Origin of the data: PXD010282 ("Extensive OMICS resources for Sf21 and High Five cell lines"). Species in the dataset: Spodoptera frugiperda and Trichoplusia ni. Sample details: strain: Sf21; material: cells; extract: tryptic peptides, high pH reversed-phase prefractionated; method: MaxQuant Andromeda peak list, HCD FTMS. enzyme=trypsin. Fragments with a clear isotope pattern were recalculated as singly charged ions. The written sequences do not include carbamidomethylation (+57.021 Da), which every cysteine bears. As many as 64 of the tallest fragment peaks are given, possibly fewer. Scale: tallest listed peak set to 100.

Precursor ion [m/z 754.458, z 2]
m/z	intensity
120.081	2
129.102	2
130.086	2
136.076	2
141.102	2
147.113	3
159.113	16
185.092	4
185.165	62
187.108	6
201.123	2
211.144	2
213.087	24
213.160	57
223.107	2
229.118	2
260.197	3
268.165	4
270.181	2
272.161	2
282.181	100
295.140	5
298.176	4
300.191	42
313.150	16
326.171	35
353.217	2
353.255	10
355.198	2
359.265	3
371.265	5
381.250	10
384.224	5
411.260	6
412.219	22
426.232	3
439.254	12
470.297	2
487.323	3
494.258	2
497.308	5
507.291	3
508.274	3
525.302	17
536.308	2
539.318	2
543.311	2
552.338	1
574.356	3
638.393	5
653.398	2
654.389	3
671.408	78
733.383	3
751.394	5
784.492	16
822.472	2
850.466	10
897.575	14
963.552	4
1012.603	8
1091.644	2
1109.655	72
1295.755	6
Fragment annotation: 147.113 -> y1 | 260.197 -> y2 | 359.265 -> y3 | 487.323 -> y4 | 574.356 -> y5 | 671.408 -> y6 | 784.492 -> y7 | 897.575 -> y8 | 1012.603 -> y9 | 1109.655 -> y10 | 1295.755 -> y12 | 213.160 -> b2 | 300.191 -> b3 | 129.102 -> y1-H2O | 130.086 -> y1-NH3 | 470.297 -> y4-NH3 | 653.398 -> y6-H2O | 1091.644 -> y10-H2O | 282.181 -> b3-H2O | 381.250 -> b4-H2O | 185.165 -> a2 | 159.113 -> VS-CO internal | 185.092 -> PS internal | 187.108 -> VS internal | 201.123 -> DI-CO internal | 211.144 -> LP internal | 213.087 -> PD internal | 229.118 -> DI internal | 295.140 -> PSQ-H2O internal | 298.176 -> LPS internal | 313.150 -> PSQ internal | 326.171 -> PDI internal | 411.260 -> ILPS internal | 412.219 -> PSQV internal | 426.232 -> LPSQ internal | 439.254 -> PDIL internal | 525.302 -> PSQVL internal | 536.308 -> PDILP internal
Leading candidate: LVSVPDILPSQVLK
Chance of being right: 0.99
Modified residues: none
Chemical formula: C70H122N16O20
Theoretical neutral mass: 1506.9021 Da
Matched intensity: 89%
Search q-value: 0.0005
Stretches of unproven order: L1-V2